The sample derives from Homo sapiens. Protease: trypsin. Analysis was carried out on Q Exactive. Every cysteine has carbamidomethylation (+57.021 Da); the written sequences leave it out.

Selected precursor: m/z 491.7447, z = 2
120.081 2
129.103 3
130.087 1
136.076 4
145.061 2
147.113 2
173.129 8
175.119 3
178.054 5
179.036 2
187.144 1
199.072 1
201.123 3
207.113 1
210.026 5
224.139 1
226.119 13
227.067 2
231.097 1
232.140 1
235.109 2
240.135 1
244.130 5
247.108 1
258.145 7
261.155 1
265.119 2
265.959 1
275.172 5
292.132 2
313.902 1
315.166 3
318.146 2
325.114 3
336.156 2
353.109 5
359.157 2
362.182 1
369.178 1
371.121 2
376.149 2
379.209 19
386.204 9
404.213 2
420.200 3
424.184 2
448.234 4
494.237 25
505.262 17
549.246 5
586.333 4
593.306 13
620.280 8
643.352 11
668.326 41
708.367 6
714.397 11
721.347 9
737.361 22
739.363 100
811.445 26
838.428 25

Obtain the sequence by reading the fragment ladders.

Converting the precursor at m/z 491.7447 (2+) to neutral mass gives 981.475 Da.

y ladder, read from the C-terminal end, beginning with water plus a proton (19.018):
y1 147.113: +128.095 = K
y2 275.172: +128.059 = Q
y3 404.213: +129.041 = E
y4 505.262: +101.049 = T
y5 668.326: +163.064 = Y
y6 739.363: +71.037 = A
y7 838.428: +99.065 = V
Remainder from the last y ion to MH+: 144.05 = tentatively G + S, order unknown

b series from the N-terminal end, starting value H+ (1.007):
b ion 145.061: +144.054 = tentatively G + S, order unknown
b ion 244.130: +99.069 = V
b ion 315.166: +71.036 = A

Partial sequence: [144.054]VAYTEQK.

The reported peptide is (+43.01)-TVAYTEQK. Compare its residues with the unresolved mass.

(+43.01)-T accounts for the 144.054 gap (calc. 144.053).
Its calculated mass is 981.477 Da, and the precursor gives 981.475.

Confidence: good
Interpreted peaks: 147.113 (y1 +K), 275.172 (y2 +Q), 404.213 (y3 +E), 505.262 (y4 +T), 668.326 (y5 +Y), 739.363 (y6 +A), 838.428 (y7 +V), 145.061 (b1 +(+43.01)-T), 244.130 (b2 +V), 315.166 (b3 +A), 129.103 (y1-18), 130.087 (y1-17), 258.145 (y2-17), 386.204 (y3-18), 721.347 (y6-18), 226.119 (b2-18), 207.113 (int AY-28), 231.097 (int TE), 235.109 (int AY), 247.108 (int YT-18), 265.119 (int YT), 318.146 (int AYT-18), 336.156 (int AYT), 359.157 (int TEQ), 136.076 (immonium Y)